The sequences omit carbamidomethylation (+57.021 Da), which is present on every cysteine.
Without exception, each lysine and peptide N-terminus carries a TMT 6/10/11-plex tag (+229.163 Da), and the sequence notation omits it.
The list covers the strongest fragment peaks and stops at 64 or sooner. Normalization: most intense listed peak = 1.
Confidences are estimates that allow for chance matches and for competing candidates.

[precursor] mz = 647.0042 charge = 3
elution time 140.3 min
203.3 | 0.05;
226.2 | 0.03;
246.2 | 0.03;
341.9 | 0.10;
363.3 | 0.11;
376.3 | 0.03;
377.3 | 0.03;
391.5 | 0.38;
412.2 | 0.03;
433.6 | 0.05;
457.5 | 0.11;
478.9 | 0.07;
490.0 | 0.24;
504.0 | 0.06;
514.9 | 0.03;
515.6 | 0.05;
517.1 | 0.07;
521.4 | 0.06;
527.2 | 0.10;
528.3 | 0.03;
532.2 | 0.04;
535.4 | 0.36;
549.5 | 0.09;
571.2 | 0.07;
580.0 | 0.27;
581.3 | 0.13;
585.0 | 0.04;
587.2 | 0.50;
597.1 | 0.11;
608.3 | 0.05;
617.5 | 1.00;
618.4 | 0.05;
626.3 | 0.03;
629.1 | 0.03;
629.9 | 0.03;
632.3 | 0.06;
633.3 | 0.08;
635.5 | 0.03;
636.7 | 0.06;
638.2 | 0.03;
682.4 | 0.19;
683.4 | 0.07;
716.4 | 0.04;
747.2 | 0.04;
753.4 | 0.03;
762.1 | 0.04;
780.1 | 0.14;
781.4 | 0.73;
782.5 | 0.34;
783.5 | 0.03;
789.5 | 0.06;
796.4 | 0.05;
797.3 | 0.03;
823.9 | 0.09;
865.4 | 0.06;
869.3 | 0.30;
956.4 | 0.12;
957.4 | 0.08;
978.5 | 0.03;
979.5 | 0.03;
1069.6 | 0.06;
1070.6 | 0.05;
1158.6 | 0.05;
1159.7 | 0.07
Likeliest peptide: GVAPQVPQWDPTACIA (prob. 99%)
Mods: only the fixed ones
Calculated monoisotopic mass: 1937.9872 Da
Precursor mass error: +1.8 ppm
Share of listed intensity explained: 42%
Bond coverage: 9 of 15
Protein: Pyruvate:ferredoxin oxidoreductase (PAPYR_12211, A0ABQ8U3W5)
Location: 1394-1409
Species: Paratrimastix pyriformis
Precursor neutral mass: 1937.991 Da
Termini: one end was not made by the enzyme
Labelled peaks:
y2 203.3
b5++ 341.9
y3 363.3
b6++ 391.5
b3 457.5
b8++ 504.0
y5 535.4
b9++ 597.1
y6 632.3
b5 682.4
b5 iso1 683.4
b13-H2O++ 780.1
b6 781.4
b6 iso1 782.5
b14++ 869.3
y10 1158.6

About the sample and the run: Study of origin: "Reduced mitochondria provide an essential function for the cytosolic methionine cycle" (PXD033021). The sample analysed here came from Paratrimastix pyriformis. Conditions of this sample: material: cells; tmt channels: differential centrifugation subcellular fractions (LOPIT). The digestion used trypsin. Acquired on Orbitrap Fusion with CID. The fragment scans are low resolution (about ±0.5 m/z).